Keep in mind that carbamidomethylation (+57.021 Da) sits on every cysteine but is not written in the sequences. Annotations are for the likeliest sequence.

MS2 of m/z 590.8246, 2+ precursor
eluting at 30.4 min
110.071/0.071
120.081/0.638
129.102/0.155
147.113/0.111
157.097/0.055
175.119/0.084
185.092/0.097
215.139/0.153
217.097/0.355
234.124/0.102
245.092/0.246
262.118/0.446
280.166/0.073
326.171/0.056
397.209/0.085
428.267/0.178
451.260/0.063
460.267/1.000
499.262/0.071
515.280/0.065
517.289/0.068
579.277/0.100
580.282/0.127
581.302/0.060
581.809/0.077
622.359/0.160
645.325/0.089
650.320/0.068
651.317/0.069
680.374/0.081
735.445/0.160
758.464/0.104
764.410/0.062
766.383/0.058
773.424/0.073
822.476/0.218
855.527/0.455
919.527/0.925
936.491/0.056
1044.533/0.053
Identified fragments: 147.113 (y1+) | 622.359 (y5+) | 735.445 (y6+) | 822.476 (y7+) | 919.527 (y8+) | 460.267 (y8++) | 517.289 (y9++) | 262.118 (b2+) | 129.102 (y1-H2O+) | 855.527 (y8-CH4SO+) | 428.267 (y8-CH4SO++) | 451.260 (y8-H2O++) | 245.092 (b2-NH3+) | 234.124 (a2+) | 157.097 (internal PS-CO) | 185.092 (internal PS) | 645.325 (internal PSISM(ox)I) | 120.081 (immonium F)
Candidate sequences:
1. FNPSISM(ox)IKK, 99%
Elemental formula: C53H89N13O15S | Calculated monoisotopic mass: 1179.6322 Da | Bond coverage: 6 of 9 | From protein: Cullin-2 (CUL2, Q13617) | Protein positions: 711-720 | Species: Homo sapiens | Residues whose order the peaks leave open: S6-K9

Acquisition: Origin (species): Homo sapiens. Enzymatic digestion was performed using trypsin. Dissociation method: HCD.